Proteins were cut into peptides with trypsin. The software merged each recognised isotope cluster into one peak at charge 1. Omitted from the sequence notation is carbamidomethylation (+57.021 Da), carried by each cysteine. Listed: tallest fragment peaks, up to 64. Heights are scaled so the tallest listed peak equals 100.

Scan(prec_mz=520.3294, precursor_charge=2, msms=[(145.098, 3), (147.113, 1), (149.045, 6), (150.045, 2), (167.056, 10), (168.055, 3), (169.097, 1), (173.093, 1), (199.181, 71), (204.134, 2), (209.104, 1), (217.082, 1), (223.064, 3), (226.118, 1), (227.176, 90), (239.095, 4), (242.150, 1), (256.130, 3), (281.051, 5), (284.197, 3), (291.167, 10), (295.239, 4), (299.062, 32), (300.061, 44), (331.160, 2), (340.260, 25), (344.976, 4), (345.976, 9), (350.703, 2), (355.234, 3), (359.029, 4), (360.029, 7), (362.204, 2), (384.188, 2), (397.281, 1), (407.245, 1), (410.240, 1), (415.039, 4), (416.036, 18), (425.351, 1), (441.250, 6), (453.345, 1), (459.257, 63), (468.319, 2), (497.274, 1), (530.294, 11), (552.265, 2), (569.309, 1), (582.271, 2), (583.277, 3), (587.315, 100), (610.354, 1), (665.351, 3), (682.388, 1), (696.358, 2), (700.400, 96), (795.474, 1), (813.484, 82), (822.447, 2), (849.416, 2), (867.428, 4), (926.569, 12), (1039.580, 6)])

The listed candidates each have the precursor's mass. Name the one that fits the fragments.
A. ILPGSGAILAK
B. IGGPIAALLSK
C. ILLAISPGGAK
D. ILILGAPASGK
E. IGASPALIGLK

D, ILILGAPASGK. Ion matches (b and y): 5 for A, 2 for B, 8 for C, 15 for D and 5 for E.

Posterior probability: 0.99
Ion assignments: y1 at 147.11 | internal AP at 169.10 | a2 at 199.18 | y2 at 204.13 | internal GAP at 226.12 | b2 at 227.18 | internal LGA at 242.15 | internal PAS at 256.13 | internal ILG at 284.20 | y3 at 291.17 | b3 at 340.26 | y8++ at 350.70 | internal ILGA at 355.23 | y4 at 362.20 | internal LILG at 397.28 | y9++ at 407.25 | a4 at 425.35 | y5-H2O at 441.25 | b4 at 453.35 | y5 at 459.26 | y6 at 530.29 | y7-H2O at 569.31 | y7 at 587.32 | y8-H2O at 682.39 | y8 at 700.40 | y9-H2O at 795.47 | y9 at 813.48 | y10 at 926.57